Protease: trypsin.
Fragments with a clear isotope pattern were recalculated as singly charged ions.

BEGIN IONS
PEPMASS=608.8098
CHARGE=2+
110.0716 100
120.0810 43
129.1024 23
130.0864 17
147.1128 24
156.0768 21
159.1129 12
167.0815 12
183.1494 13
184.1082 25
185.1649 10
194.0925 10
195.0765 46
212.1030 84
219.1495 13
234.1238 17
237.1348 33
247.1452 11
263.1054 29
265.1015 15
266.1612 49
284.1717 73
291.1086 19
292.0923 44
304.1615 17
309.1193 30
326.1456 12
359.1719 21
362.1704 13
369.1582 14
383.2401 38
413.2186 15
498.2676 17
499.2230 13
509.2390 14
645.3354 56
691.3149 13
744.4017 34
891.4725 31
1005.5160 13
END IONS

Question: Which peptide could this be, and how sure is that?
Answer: NPNFVFDVHK
Est. probability: 0.99

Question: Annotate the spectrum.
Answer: imm(H) 110.0716; imm(F) 120.0810; y1-H2O 129.1024; y1-NH3 130.0864; y1 147.1128; a2 184.1082; b2-H2O 194.0925; b2-NH3 195.0765; b2 212.1030; internal FV-CO 219.1495; internal VH 237.1348; internal FV 247.1452; y2-H2O 266.1612; y2 284.1717; b3-NH3 309.1193; b3 326.1456; internal PNF 359.1719; internal VFD 362.1704; y3 383.2401; y4 498.2676; internal FVFD 509.2390; y5 645.3354; y6 744.4017; y7 891.4725; y8 1005.5160